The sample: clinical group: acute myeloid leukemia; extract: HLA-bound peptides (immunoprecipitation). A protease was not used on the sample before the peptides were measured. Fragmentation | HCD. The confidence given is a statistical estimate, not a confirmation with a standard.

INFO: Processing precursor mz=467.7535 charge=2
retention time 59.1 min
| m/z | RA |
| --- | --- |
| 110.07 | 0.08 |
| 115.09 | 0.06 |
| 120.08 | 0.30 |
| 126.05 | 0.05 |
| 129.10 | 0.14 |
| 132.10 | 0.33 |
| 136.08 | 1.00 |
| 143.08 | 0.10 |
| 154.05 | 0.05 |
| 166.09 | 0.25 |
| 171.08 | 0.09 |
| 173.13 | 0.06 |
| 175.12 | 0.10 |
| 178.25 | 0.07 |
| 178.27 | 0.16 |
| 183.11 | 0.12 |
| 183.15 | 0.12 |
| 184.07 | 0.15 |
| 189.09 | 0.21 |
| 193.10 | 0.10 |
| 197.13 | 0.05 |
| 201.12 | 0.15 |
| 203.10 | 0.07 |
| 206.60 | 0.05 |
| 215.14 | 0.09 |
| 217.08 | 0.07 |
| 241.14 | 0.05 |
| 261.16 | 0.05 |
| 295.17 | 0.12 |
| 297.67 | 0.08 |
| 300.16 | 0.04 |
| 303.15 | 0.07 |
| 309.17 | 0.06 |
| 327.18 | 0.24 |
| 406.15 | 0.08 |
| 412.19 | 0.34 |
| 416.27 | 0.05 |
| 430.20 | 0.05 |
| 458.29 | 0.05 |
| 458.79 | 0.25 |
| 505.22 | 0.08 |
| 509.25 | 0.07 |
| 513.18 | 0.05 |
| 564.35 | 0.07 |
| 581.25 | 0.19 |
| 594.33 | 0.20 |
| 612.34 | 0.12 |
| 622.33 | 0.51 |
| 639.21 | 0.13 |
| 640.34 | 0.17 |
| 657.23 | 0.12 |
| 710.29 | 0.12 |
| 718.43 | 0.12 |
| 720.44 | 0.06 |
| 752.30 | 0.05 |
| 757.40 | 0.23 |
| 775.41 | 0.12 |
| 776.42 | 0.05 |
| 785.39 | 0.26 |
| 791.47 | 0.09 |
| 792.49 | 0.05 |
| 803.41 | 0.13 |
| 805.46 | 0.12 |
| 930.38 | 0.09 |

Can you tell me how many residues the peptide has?
Number of residues: 8.

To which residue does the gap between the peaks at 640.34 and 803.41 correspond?
Peak-to-peak difference 163.07; matches tyrosine (Y), residue mass 163.06.

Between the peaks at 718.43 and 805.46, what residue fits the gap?
The peaks are 87.03 apart, matching serine (S) with residue mass 87.03.

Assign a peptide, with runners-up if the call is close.
ESGRPLYL
Confidence: 98%
Alternatives: -

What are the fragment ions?
  132.10 y1
  136.08 immonium Y
  189.09 a2
  206.60 b4-H2O^2
  217.08 b2
  295.17 y2
  412.19 b4-H2O
  430.20 b4
  509.25 b5-H2O
  622.33 b6-H2O
  640.34 b6
  718.43 y6
  775.41 a7
  785.39 b7-H2O
  803.41 b7
  805.46 y7